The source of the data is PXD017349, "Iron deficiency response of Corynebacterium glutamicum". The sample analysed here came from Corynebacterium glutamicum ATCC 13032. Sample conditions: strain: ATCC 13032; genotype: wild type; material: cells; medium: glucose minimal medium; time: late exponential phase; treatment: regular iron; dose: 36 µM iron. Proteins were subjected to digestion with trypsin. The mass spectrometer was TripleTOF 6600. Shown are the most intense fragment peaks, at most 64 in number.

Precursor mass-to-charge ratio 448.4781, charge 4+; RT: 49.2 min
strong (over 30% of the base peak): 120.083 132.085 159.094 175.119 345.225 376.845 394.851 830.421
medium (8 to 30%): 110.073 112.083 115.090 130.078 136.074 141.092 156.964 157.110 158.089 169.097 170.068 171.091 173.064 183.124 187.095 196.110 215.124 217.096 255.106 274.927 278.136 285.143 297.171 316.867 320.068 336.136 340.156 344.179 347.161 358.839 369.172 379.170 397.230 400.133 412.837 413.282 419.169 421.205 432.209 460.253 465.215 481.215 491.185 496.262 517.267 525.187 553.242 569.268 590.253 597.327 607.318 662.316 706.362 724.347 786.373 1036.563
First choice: RREATTDPAWFDVAR, 90%
Modifications: none
Error: -1.5 ppm
Matched intensity: 30%
Bonds covered: 6 of 14
Protein match: Exonuclease III (Cgl0671, Q8NSK0)
Protein positions: 223-237
Protein's organism: Corynebacterium glutamicum
Neutral mass: 1789.883 Da
Residues whose order the peaks leave open: E3-D7, P8-W10, V13-A14
Fragment assignments: 159.094 [Imm-W]; 120.083 [Imm-F]; 830.421 [b7]; 175.119 [y1]; 345.225 [y3]; 460.253 [y4]; 607.318 [y5]; 157.110 [b2++]; 496.262 [b4-NH3]